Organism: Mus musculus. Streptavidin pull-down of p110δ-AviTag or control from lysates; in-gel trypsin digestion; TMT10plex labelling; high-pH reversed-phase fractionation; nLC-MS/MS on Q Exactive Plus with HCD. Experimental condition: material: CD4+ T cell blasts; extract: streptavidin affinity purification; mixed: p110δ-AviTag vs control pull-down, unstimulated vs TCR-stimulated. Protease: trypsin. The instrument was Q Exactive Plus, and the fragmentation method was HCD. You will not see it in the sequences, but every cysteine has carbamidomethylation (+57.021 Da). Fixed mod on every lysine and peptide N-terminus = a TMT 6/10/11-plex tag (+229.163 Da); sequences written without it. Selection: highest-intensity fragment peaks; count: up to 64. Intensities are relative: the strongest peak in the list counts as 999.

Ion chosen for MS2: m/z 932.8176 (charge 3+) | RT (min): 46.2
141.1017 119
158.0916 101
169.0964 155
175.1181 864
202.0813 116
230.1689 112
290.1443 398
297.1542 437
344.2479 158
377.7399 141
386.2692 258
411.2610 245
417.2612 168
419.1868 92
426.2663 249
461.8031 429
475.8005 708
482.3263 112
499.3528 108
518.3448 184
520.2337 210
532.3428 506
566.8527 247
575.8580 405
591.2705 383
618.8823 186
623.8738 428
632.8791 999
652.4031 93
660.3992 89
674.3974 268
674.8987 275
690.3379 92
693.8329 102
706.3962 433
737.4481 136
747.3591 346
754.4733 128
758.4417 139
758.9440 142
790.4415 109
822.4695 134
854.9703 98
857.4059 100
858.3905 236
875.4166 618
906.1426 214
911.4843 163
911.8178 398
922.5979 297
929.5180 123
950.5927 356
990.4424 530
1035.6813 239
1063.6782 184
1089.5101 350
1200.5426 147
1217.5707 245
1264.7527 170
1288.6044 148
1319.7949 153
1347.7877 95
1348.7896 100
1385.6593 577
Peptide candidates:
  RLPASPVISNM[+15.9949]PAQVDQGVATEDR, near certain
Chemical formula: C115[13C]4H199N34[15N]O40S
Error: -4.6 ppm
Intensity explained: 82%
Bond coverage: 21 of 23
Source protein: SH3 domain-binding protein 1 (Sh3bp1, P55194)
Protein positions: 628-651
Measured neutral mass: 2795.431 Da
Residues the ladder does not order: P3-S5
Peak assignments: 175.12: y1 | 290.14: y2 | 419.19: y3 | 520.23: y4 | 591.27: y5 | 690.34: y6 | 747.36: y7 | 875.42: y8 | 990.44: y9 | 1089.51: y10 | 1217.57: y11 | 1288.60: y12 | 1385.66: y13 | 386.27: b1 | 499.35: b2 | 754.47: b5 | 377.74: b5(2+) | 426.27: b6(2+) | 950.59: b7 | 475.80: b7(2+) | 1063.68: b8 | 532.34: b8(2+) | 575.86: b9(2+) | 1264.75: b10 | 632.88: b10(2+) | 706.40: b11(2+) | 790.44: b13(2+) | 158.09: y1-NH3 | 857.41: y8-H2O | 858.39: y8-NH3 | 1200.54: y11-NH3 | 482.33: b2-NH3 | 737.45: b5-NH3 | 417.26: b6-H2O(2+) | 566.85: b9-H2O(2+) | 623.87: b10-H2O(2+) | 1347.79: b11-CH4SO | 922.60: a7 | 1035.68: a8 | 911.48: precursor-CH4SO(3+) | 141.10: int PA-CO | 169.10: int PA | 202.08: int SN | 297.15: int PAQ | 230.17: cleaved tag | 911.82: precursor-CH4SO(3+) 13C | 1348.79: b11-CH4SO 13C